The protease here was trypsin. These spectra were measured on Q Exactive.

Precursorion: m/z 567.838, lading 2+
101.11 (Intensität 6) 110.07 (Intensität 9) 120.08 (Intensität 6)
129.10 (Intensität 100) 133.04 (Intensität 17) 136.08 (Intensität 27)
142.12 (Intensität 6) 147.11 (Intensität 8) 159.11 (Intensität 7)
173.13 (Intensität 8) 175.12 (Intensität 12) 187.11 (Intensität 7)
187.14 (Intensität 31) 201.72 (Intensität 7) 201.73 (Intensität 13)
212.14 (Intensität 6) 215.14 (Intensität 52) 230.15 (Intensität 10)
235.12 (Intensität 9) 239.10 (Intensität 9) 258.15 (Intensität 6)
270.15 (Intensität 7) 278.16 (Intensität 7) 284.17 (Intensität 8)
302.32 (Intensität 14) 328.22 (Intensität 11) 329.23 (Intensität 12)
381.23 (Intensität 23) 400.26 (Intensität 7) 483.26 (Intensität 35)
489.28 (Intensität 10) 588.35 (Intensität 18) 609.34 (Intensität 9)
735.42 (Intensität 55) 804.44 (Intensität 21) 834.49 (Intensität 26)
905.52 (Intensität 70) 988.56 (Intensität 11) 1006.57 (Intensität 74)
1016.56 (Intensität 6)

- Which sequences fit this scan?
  {"KTAVFVNISR": "99%"}

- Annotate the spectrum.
  101.11 = a1, 120.08 = immonium F, 175.12 = y1, 212.14 = b2-H2O, 230.15 = b2, 400.26 = b4, 489.28 = y4, 588.35 = y5, 735.42 = y6, 834.49 = y7, 905.52 = y8, 988.56 = y9-H2O, 1006.57 = y9

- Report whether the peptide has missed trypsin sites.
  Uncut after K1; total 1.

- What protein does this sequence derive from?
  Glyoxylate reductase/hydroxypyruvate reductase (GRHPR, F1MB84), residues 236 to 245.

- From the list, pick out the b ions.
  b2 and b4.

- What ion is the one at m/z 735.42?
  It is y6 at m/z 735.42: the last 6 residues (FVNISR), charge 1+.